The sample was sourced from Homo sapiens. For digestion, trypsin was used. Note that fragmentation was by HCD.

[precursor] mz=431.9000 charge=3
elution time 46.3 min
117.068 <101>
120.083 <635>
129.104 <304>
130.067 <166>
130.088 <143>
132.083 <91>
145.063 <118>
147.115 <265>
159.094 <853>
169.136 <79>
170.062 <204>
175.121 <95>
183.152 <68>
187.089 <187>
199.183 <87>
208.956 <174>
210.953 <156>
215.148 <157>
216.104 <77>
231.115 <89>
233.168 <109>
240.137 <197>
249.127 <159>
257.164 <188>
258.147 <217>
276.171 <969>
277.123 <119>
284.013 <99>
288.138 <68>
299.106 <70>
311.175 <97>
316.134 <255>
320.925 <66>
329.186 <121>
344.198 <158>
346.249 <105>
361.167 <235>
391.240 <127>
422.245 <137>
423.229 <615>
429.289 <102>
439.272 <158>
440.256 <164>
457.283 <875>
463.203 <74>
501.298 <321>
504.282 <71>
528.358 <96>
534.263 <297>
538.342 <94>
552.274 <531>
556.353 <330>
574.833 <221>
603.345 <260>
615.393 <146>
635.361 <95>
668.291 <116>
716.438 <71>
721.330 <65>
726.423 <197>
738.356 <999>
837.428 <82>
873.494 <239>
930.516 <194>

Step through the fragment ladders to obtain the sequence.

Precursor: m/z 431.9000; charge: 3+; neutral mass: 1292.678 Da.

y series | from C-terminus | start H2O + H+ (19.018):
y1 147.115: +128.097 = K
y3 423.229: +276.114 = perhaps E + F (order unknown)
y4 552.274: +129.045 = E
y5 738.356: +186.082 = W
y6 837.428: +99.072 = V
MH+ - last y ion: 456.26 = residues left unassigned

b ladder, starting at 1.007 for a proton, read from the N-terminus:
b2 257.164: +256.157 = perhaps K + Q (order unknown)
b3 344.198: +87.034 = S
b4 457.283: +113.085 = L/I
b5 556.353: +99.070 = V

Result: (256.157 Da)SLVWE(276.114 Da)K, incomplete where a mass is shown. Each L may be isoleucine.

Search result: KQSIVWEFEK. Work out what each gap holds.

256.157 = KQ (calculated 256.154)
276.114 = FE (calculated 276.111)
Total: 1292.676 Da calculated, 1292.678 Da from the precursor.

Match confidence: firm
Identified fragments: y5 (738.356) | b4 (457.283) | immonium W (159.094) | immonium F (120.083) | y3 (423.229) | y4 (552.274) | b5 (556.353) | y1-H2O (129.104) | y4-H2O (534.263) | y1 (147.115) | int(WE) (316.134) | y5-NH3^2 (361.167) | y2-H2O (258.147) | b2-NH3 (240.137) | b2 (257.164) | b4-NH3 (440.256) | int(EF-CO) (249.127) | b3 (344.198) | b4-H2O (439.272) | y1-NH3 (130.088) | int(QSI) (329.186) | int(EF) (277.123) | a4 (429.289) | int(QSI-H2O) (311.175) | a5 (528.358) | b5-H2O (538.342) | y6 (837.428) | int(WEF) (463.203) | int(WE-CO) (288.138) | y5-NH3 (721.330)